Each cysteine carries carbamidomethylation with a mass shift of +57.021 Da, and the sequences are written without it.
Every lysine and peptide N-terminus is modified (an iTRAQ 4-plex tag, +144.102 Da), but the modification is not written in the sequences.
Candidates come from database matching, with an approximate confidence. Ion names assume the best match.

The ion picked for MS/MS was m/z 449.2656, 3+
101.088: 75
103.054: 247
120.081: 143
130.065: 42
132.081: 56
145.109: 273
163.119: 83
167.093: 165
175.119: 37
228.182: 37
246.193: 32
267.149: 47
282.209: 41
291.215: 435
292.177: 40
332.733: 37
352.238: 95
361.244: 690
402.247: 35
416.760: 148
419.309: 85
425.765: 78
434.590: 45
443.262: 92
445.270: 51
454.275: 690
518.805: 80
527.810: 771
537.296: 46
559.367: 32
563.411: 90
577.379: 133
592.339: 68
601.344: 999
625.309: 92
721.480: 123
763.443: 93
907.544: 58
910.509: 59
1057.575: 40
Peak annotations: y1 +K at 291.215; y2 +K at 563.411; y2(2+) at 282.209; y3(2+) +T at 332.733; y4 +G at 721.480; y4(2+) at 361.244; y5(2+) +E at 425.765; y6 +G at 907.544; y6(2+) at 454.275; y7(2+) +F at 527.810; b1 +F at 292.177; b4 +FGE at 625.309; y4-H2O(2+) at 352.238; y5-H2O(2+) at 416.760; y6-H2O(2+) at 445.270; y7-H2O(2+) at 518.805; precursor-H2O(3+) at 443.262; imm F at 120.081; cleaved tag at 145.109
Candidates:
1) FFGEGTKK	99%
Calculated mass: 1344.7767 Da
Mass error: -1.3 ppm
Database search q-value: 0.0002
Organism: Homo sapiens
Order not fixed by the main ion series: none

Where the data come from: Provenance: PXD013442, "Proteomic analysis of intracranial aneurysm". Sample source (organism): Homo sapiens. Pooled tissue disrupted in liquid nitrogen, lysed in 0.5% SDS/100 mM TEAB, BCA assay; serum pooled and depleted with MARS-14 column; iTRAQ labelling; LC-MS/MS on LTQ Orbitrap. Conditions of this sample: material: brain vessel tissue; groups in itraq mix: control and three intracranial aneurysm subgroups (pooled). Protein cleavage by trypsin. The peptide ions were fragmented by HCD; the mass spectrometer was LTQ Orbitrap.